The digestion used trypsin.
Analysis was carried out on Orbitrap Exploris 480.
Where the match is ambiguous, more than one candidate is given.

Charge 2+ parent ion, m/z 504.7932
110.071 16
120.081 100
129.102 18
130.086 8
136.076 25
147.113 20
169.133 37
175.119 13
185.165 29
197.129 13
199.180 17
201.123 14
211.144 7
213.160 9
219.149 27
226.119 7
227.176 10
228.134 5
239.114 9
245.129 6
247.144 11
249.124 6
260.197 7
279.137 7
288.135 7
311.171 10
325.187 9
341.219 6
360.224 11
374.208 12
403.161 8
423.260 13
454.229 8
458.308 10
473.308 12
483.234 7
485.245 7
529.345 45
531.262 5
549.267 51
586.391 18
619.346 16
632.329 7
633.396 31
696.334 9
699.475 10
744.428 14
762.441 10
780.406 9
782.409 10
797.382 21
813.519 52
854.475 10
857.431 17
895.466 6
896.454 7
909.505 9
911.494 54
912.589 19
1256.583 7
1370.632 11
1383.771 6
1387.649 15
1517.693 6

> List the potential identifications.
VFEPIYLK
Confidence: 99%

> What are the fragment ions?
120.081 immonium F | 129.102 y1-H2O | 130.086 y1-NH3 | 136.076 immonium Y | 147.113 y1 | 219.149 a2 | 247.144 b2 | 260.197 y2 | 374.208 int. PIY | 423.260 y3 | 633.396 y5 | 744.428 y6-H2O | 762.441 y6 | 909.505 y7

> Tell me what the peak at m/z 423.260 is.
The signal at m/z 423.260 corresponds to y3, namely the last 3 residues (YLK), charge 1+.

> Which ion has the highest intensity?
Ion: immonium F. m/z: 120.081. Corresponds to the immonium ion of phenylalanine.